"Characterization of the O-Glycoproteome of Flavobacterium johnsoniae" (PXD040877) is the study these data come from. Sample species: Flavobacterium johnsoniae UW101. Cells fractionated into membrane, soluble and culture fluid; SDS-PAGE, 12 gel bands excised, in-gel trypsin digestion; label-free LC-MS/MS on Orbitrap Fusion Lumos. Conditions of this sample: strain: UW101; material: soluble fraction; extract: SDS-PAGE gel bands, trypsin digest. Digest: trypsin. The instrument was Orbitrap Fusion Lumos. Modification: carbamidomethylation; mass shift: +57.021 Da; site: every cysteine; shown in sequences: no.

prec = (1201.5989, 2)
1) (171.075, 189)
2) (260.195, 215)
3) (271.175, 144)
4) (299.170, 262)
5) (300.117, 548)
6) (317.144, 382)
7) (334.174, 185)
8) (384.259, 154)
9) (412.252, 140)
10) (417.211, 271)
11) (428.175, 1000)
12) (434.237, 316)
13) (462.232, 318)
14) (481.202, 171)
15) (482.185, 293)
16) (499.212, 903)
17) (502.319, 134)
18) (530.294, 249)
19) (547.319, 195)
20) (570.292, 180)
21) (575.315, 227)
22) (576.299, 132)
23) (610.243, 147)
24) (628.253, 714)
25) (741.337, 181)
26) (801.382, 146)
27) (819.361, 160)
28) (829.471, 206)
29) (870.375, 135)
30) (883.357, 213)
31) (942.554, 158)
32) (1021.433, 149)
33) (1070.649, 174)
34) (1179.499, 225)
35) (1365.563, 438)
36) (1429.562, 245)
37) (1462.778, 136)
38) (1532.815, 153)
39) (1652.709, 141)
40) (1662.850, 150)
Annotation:
| m/z | ion |
|---|---|
| 260.195 | y2 +IK |
| 502.319 | y4 +EI |
| 829.471 | y7 +NNV |
| 942.554 | y8 +L |
| 1070.649 | y9 +K |
| 1532.815 | y13 |
| 171.075 | b2 +[Delta:H(2)C(2)]-SG |
| 300.117 | b3 +E |
| 428.175 | b4 +Q |
| 499.212 | b5 +A |
| 628.253 | b6 +E |
| 741.337 | b7 +L |
| 870.375 | b8 +E |
| 481.202 | b5-H2O |
| 482.185 | b5-NH3 |
| 610.243 | b6-H2O |
Ranking:
1) [Delta:H(2)C(2)]-SGEQAELEADFEKLNNVEIIK (confidence 0.90)
PTMs: an acetaldehyde adduct on the N-terminus; Monoisotopic mass: 2401.2013 Da; Error: -7.5 ppm; Share of listed intensity explained: 51%; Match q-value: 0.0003; Source protein: DNA repair protein RecN (Fjoh_3465, A5FE92); Residues: 203-223; Protein's organism: Flavobacterium johnsoniae